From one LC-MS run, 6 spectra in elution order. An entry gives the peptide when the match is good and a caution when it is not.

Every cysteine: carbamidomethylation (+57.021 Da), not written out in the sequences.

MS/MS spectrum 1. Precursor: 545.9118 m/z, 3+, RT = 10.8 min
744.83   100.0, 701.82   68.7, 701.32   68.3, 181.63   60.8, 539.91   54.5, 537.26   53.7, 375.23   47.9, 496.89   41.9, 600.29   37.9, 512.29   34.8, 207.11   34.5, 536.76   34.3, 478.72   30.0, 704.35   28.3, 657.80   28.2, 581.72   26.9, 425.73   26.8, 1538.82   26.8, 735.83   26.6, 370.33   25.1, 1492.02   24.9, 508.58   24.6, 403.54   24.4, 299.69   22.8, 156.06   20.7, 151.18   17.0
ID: FSSDKDDHDDVVTR
Match probability: 99%
Elemental formula: C67H102N20O28
Mass error: -2.2 ppm
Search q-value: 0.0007
Residues the ladder does not order: K5-D6, D7-H8, V12-R14
Marked peaks:
207.11  a2
375.23  y3
478.72  y8++
496.89  y13+++
539.91  precursor-H2O+++
581.72  b10++
600.29  y10++
657.80  y11++
701.32  y12++
701.82  y12++ isotope
704.35  y6
735.83  y13-H2O++
744.83  y13++

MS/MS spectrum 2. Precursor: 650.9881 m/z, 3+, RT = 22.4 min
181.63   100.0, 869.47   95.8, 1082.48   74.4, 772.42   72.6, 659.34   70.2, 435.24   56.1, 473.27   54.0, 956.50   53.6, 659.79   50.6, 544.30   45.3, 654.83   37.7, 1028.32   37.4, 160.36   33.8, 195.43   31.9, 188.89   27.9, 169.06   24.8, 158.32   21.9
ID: GQASSHLNAESPLDAPSAAK
Match probability: 90%
Elemental formula: C81H131N25O31
Mass error: -0.9 ppm
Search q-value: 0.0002
Residues the ladder does not order: G1-E10, P16-K20
Marked peaks:
169.06  b2-NH3
435.24  y9++
473.27  y5
544.30  y6
659.34  y7
772.42  y8
869.47  y9
956.50  y10
1082.48  b11

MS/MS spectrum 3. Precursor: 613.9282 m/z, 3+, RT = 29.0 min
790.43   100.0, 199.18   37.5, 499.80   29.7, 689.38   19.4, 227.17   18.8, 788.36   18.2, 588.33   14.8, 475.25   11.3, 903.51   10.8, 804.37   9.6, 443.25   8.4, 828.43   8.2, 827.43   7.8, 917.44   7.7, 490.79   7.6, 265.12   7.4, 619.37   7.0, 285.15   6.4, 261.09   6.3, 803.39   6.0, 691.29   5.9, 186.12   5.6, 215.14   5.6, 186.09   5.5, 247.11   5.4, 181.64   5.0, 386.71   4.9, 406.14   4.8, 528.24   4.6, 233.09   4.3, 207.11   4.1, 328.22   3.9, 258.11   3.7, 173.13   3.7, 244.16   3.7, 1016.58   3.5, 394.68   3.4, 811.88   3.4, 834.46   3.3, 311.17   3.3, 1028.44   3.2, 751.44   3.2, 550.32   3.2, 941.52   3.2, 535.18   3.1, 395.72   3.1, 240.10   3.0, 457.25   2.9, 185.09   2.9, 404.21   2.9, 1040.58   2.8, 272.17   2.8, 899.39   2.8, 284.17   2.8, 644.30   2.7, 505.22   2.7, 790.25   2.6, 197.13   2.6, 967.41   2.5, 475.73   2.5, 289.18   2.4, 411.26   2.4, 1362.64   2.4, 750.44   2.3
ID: EYMEIEQEPYN(+0.98)EHK
Match probability: 60%
Marked peaks:
207.11  y3++
265.12  a2
284.17  y2
394.68  y6++
406.14  b3-H2O
528.24  y4
535.18  b4-H2O
644.30  y10++
788.36  y6
899.39  y7-H2O

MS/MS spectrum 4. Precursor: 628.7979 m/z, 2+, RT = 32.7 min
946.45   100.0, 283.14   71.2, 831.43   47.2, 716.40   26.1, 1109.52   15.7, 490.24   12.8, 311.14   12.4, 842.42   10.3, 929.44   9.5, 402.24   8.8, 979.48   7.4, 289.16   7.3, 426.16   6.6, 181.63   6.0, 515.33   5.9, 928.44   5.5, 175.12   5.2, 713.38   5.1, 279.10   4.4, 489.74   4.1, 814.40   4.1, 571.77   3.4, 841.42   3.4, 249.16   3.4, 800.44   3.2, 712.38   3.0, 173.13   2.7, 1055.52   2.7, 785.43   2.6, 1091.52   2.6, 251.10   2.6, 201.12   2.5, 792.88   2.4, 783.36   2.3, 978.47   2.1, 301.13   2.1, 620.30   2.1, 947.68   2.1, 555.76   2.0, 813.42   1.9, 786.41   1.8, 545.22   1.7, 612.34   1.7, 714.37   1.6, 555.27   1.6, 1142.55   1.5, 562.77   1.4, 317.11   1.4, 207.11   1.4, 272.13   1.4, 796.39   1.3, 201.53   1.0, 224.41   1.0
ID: FYDN(+0.98)SNLINR
Match probability: 98%
Elemental formula: C55H81N15O19
Mass error: -1.6 ppm
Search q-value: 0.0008
Residues the ladder does not order: S5-N6
Marked peaks:
175.12  y1
251.10  internal YD-CO
272.13  y2-NH3
279.10  internal YD
283.14  a2
289.16  y2
311.14  b2
317.11  internal N(+0.98)SN
402.24  y3
426.16  b3
515.33  y4
612.34  y5-NH3
716.40  y6
813.42  y7-H2O
814.40  y7-NH3
831.43  y7
928.44  y8-H2O
929.44  y8-NH3
946.45  y8
1109.52  y9

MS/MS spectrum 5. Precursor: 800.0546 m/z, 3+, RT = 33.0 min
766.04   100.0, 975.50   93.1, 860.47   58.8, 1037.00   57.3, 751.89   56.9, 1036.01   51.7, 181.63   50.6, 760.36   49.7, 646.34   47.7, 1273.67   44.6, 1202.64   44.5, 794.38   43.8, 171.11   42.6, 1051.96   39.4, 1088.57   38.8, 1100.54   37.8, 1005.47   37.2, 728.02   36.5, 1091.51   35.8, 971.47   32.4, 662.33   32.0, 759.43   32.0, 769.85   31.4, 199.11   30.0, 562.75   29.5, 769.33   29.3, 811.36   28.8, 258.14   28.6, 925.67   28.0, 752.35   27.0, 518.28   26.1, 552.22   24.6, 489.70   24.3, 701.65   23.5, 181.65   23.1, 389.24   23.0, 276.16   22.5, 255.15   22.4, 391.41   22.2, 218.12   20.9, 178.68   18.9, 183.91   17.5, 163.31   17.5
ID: TPQESQTHSQANLDTLQELEK selected as M+1
Match probability: 99%
Elemental formula: C99H161N29O40
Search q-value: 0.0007
Residues the ladder does not order: S5-Q10, E20-K21
Marked peaks:
171.11  a2
199.11  b2
258.14  y2-H2O
276.16  y2
389.24  y3
518.28  y4
562.75  b10++
646.34  y5
759.43  y6
760.36  b14-H2O++
766.04  y20+++
811.36  b15-NH3++
860.47  y7
971.47  y17++
975.50  y8
1036.01  y18++
1088.57  y9
1091.51  y19-NH3++
1202.64  y10
1273.67  y11

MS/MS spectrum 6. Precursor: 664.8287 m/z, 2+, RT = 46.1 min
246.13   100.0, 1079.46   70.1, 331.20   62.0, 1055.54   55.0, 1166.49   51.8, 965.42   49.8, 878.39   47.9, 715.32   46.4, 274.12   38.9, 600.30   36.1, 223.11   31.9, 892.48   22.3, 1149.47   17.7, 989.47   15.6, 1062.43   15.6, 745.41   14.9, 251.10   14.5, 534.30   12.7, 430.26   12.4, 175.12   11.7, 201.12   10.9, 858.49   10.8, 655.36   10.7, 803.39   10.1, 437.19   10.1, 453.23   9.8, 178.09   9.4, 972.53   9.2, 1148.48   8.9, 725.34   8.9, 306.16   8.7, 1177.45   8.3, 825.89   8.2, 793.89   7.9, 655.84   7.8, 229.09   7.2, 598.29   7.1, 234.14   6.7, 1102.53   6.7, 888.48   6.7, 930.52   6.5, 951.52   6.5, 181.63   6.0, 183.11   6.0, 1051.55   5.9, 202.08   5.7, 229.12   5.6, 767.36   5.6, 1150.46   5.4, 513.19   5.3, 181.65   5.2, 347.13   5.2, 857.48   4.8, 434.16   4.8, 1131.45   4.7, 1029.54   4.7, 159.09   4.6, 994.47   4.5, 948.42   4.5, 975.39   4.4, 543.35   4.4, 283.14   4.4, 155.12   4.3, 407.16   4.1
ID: CIYFSDIVPSK
Match probability: 99%
Elemental formula: C61H93N13O18S
Mass error: -4.0 ppm
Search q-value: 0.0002
Residues the ladder does not order: C1-I2, S5-D6, S10-K11
Marked peaks:
234.14  y2
246.13  a2
274.12  b2
331.20  y3
430.26  y4
437.19  b3
513.19  internal YFSD
543.35  y5
745.41  y7
892.48  y8
1055.54  y9

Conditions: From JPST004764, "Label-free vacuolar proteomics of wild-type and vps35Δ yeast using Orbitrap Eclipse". The sample under study is from Saccharomyces cerevisiae. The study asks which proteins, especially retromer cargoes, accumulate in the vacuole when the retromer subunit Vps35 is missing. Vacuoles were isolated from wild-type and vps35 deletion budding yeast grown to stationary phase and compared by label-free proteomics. The protease here was trypsin. The spectra come from Orbitrap Eclipse, and fragmentation was by HCD.